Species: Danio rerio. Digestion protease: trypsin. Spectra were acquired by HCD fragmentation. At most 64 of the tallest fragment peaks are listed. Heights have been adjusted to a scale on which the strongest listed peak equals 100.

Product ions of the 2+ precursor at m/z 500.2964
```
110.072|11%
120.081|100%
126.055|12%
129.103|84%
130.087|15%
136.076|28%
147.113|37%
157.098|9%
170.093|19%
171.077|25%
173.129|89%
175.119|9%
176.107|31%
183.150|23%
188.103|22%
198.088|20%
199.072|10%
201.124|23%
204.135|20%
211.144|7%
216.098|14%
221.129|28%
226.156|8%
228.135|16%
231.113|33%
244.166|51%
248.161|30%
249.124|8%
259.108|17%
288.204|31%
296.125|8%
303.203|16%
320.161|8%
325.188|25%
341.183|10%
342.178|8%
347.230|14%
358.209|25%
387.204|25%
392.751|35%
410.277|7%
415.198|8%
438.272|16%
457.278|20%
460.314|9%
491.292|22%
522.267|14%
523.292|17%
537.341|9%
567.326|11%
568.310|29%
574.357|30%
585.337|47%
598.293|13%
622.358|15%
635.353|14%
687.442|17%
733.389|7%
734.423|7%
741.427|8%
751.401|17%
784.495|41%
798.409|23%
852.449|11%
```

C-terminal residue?
K, lysine.

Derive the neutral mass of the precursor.
Subtract 1.00728 from the m/z and multiply the result by 2: 998.578 Da.

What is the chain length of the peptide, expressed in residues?
The peptide has 9 residues.

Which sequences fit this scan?
1. QSPINIVTK [99%]

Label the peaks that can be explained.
[(147.113, "y1"), (248.161, "y2"), (347.230, "y3"), (460.314, "y4"), (574.357, "y5"), (687.442, "y6"), (784.495, "y7"), (392.751, "y7^2"), (216.098, "b2"), (129.103, "y1-H2O"), (130.087, "y1-NH3"), (198.088, "b2-H2O"), (199.072, "b2-NH3"), (296.125, "b3-NH3"), (522.267, "b5-H2O"), (635.353, "b6-H2O"), (734.423, "b7-H2O"), (188.103, "a2"), (491.292, "p-H2O^2"), (325.188, "internal-PIN"), (438.272, "internal-PINI"), (537.341, "internal-PINIV")]